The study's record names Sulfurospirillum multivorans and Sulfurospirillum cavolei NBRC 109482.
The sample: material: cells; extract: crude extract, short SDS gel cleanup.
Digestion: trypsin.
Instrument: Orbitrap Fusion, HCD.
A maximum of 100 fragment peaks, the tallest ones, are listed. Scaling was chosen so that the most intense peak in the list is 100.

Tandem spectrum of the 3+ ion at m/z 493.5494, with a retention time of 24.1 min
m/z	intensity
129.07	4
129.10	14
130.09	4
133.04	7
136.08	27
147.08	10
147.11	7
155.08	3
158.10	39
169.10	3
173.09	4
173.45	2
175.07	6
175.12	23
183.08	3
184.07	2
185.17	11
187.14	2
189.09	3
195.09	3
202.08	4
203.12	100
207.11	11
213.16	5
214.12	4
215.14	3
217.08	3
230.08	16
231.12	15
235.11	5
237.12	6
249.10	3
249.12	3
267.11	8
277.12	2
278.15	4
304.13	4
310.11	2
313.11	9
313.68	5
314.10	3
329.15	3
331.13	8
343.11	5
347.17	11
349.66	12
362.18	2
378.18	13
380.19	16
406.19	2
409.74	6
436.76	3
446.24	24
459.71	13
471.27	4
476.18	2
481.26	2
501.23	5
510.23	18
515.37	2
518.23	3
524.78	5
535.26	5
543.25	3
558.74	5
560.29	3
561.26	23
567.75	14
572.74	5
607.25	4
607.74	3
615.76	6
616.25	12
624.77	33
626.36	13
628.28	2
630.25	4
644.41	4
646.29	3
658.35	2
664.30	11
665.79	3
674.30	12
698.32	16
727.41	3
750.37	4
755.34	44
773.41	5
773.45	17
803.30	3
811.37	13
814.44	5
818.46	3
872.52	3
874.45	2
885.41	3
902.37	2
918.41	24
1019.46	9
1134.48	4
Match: MVNDTYGHDVGDR
Confidence in the match: confident
Other candidates: none in contention
Mods: none; Elemental formula: C60H91N19O23S; Error: +0.5 ppm; Intensity explained: 59%; Backbone bonds with an ion: 11 of 12; Source protein: Diguanylate cyclase (SMUL_2369, A0AA86E073); Organism: Sulfurospirillum multivorans; Observed mass: 1477.626 Da; Order taken from the database: G11-D12
Marked peaks: y1 = 175.12 | y3 = 347.17 | y4 = 446.24 | y5 = 561.26 | y6 = 698.32 | y6++ = 349.66 | y7 = 755.34 | y7++ = 378.18 | y8 = 918.41 | y8++ = 459.71 | y9 = 1019.46 | y9++ = 510.23 | y10 = 1134.48 | y10++ = 567.75 | y11++ = 624.77 | y12++ = 674.30 | b2 = 231.12 | y5-H2O = 543.25 | y9-H2O++ = 501.23 | y10-H2O++ = 558.74 | y11-H2O++ = 615.76 | y11-NH3++ = 616.25 | y12-NH3++ = 665.79 | a2 = 203.12 | DT-CO internal = 189.09 | GH internal = 195.09 | ND-CO internal = 202.08 | VN internal = 214.12 | DT internal = 217.08 | ND internal = 230.08 | GHD internal = 310.11 | NDT-H2O internal = 313.11 | VND internal = 329.15 | NDT internal = 331.13 | imm Y = 136.08